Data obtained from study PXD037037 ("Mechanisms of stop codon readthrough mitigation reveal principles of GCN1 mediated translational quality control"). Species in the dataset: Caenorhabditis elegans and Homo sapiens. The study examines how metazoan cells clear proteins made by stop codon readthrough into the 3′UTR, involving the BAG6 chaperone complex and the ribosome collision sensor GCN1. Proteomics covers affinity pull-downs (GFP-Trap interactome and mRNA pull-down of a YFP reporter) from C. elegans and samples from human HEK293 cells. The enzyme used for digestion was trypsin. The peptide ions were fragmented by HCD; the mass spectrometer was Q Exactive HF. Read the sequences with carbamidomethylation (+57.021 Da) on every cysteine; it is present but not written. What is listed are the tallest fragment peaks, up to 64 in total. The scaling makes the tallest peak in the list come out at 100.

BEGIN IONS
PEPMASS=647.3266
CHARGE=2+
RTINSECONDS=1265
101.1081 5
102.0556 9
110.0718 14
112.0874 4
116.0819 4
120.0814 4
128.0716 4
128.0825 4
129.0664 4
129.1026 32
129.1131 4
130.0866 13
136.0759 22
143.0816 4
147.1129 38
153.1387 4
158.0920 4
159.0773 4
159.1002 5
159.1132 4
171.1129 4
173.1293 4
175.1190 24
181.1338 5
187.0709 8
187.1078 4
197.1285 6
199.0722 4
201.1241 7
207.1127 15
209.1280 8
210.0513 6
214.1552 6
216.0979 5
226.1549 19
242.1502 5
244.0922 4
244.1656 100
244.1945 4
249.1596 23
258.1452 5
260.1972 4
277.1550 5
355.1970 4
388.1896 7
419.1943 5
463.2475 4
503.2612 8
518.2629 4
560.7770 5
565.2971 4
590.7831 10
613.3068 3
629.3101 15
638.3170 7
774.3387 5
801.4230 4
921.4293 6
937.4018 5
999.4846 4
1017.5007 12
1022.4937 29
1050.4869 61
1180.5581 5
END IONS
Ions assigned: 244.1656 y(2), 1050.4869 b(9), 147.1129 y(1), 129.1026 y(1)-H2O, 1022.4937 a(9), 249.1596 a(2), 136.0759 imm. Y, 226.1549 y(2)-H2O, 130.0866 y(1)-NH3, 1017.5007 y(9), 590.7831 y(10)++, 102.0556 imm. E, 187.0709 int(GE), 638.3170 prec-H2O++, 1180.5581 y(10), 277.1550 b(2), 216.0979 int(NT), 101.1081 imm. K, 159.0773 int(TG), 801.4230 y(7), 355.1970 y(3)-H2O, 999.4846 y(9)-H2O, 112.0874 imm. R-NH3, 129.1131 imm. R
Suggested sequence: IYTDRNTGEPK, 99%
Chemical formula: C55H88N16O20 | Monoisotopic mass: 1292.6361 Da | Mass error: +2.0 ppm | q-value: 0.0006 | Protein's organism: Caenorhabditis elegans | Observed mass: 1292.639 Da